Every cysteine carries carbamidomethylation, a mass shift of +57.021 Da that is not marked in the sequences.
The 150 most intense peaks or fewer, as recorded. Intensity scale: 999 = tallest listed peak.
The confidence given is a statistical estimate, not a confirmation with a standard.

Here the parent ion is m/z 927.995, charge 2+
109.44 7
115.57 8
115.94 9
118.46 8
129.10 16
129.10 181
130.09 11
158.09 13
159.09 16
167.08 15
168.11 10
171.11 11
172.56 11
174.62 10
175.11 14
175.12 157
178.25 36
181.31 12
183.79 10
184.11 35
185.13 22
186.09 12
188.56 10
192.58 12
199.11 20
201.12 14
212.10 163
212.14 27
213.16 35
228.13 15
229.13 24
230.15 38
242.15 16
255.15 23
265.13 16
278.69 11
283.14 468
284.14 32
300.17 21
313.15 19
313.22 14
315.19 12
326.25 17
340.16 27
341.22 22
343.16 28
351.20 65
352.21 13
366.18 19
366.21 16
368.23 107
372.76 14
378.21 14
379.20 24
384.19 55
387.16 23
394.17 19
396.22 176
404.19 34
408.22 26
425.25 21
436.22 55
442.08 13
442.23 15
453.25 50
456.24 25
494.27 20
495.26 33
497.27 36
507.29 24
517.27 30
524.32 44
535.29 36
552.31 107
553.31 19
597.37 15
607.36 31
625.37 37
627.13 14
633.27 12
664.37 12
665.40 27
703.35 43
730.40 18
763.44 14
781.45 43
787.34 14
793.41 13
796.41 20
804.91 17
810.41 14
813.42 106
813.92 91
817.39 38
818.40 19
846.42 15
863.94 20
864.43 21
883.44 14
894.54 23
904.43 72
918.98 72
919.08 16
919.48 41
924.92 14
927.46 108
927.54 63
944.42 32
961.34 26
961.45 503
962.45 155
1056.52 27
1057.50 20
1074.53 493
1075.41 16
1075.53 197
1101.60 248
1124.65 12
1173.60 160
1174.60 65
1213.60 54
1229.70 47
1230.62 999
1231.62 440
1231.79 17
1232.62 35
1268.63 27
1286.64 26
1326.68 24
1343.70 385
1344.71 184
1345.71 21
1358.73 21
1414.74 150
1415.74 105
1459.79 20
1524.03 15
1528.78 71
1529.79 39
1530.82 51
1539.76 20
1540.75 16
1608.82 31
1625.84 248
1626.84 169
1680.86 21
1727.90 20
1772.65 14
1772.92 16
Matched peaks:
- 175.12: y1
- 404.19: y3
- 517.27: y4
- 703.35: y5
- 817.39: y6
- 904.43: y7
- 961.45: y8
- 1074.53: y9
- 1173.60: y10
- 1230.62: y11
- 1343.70: y12
- 1414.74: y13
- 1528.78: y14
- 1625.84: y15
- 813.42: y15(2+)
- 863.94: y16(2+)
- 230.15: b2
- 625.37: b6
- 781.45: b8
- 894.54: b9
- 1680.86: b16
- 158.09: y1-NH3
- 387.16: y3-NH3
- 944.42: y8-NH3
- 1056.52: y9-H2O
- 1057.50: y9-NH3
- 1213.60: y11-NH3
- 1326.68: y12-NH3
- 1608.82: y15-NH3
- 804.91: y15-NH3(2+)
- 212.14: b2-H2O
- 494.27: b5-H2O
- 495.26: b5-NH3
- 607.36: b6-H2O
- 664.37: b7-H2O
- 763.44: b8-H2O
- 597.37: a6
- 918.98: precursor-H2O(2+)
- 171.11: internal IG
- 184.11: internal PN-CO
- 185.13: internal AI
- 186.09: internal NA
- 199.11: internal TP
- 212.10: internal PN
- 228.13: internal LN
- 242.15: internal AIG
- 283.14: internal PNA
- 313.15: internal TPN
- 341.22: internal AIGV
- 343.16: internal LND
- 384.19: internal TPNA
- 396.22: internal PNAI
- 453.25: internal PNAIG
- 552.31: internal PNAIGV
- 159.09: W immonium
- 284.14: internal PNA+i
- 553.31: internal PNAIGV+i
- 813.92: y15(2+)+i
- 818.40: y6+i
- 919.48: precursor-H2O(2+)+i
- 962.45: y8+i
- 1075.53: y9+i
- 1174.60: y10+i
- 1231.62: y11+i
- 1232.62: y11+2i
- 1344.71: y12+i
- 1345.71: y12+2i
- 1415.74: y13+i
- 1529.79: y14+i
- 1626.84: y15+i
Sequence: KTPNAIGVIGSNWLNDR
Match confidence: 99%
Other candidates: none
PTMs: none | Formula: C81H131N25O25 | Calculated mass: 1853.9748 Da | Intensity explained: 76% | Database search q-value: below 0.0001
Likely co-fragmented peptide: VLIATEKPFAAAAVEGIR, charge 2, m/z 928.53; its peaks: b2 213.16, b3 326.25, y11 1101.60, y12 1229.70, y14 1459.79, y15 1530.82

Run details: The biological source of the sample is Prevotella intermedia ATCC 25611 = DSM 20706. Recorded for this sample: strain: ATCC 25611. The peptides come from proteins digested with trypsin. MS instrument: Orbitrap Fusion Lumos.